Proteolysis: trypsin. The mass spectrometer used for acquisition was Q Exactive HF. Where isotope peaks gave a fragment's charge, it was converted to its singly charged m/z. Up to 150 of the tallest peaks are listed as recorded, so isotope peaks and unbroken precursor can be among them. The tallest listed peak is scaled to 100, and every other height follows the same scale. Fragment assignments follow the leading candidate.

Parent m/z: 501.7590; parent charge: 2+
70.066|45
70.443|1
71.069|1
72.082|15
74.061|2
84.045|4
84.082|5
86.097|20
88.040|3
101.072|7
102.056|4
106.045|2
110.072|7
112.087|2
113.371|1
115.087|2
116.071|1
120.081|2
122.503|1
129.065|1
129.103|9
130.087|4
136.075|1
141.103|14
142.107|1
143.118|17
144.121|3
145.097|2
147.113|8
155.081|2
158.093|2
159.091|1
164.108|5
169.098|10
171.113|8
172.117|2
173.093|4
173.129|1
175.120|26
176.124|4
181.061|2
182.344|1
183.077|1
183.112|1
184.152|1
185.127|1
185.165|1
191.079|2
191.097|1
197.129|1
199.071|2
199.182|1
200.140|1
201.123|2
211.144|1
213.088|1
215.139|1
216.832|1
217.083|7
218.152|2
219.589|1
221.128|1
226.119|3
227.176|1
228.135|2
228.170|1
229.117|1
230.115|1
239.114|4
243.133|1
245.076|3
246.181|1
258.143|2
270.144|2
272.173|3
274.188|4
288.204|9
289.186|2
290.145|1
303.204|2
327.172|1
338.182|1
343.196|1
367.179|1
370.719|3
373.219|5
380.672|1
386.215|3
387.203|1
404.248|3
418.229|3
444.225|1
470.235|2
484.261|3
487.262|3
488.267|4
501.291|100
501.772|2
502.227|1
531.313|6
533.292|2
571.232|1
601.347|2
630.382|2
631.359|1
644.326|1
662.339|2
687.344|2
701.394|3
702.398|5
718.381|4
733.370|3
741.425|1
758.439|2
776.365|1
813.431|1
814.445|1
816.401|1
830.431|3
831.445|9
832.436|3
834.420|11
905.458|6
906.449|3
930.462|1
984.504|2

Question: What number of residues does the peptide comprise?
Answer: 9 amino acid residues.

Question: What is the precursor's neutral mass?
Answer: It comes to 1001.503 Da, via (m/z − 1.00728) × 2.

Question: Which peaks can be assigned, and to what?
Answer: 72.082 -> immonium V; 84.045 -> immonium E-H2O; 84.082 -> immonium K-NH3; 86.097 -> immonium L/I; 88.040 -> a1; 101.072 -> immonium Q; 102.056 -> immonium E; 129.103 -> y1-H2O; 130.087 -> y1-NH3; 147.113 -> y1; 200.140 -> y2-H2O; 201.123 -> y2-NH3; 217.083 -> a2; 218.152 -> y2; 245.076 -> b2; 289.186 -> y3; 370.719 -> y7-H2O++; 418.229 -> y4; 531.313 -> y5; 630.382 -> y6; 758.439 -> y7

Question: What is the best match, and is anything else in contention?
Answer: DEQVIEAAK
Assignment confidence: 99%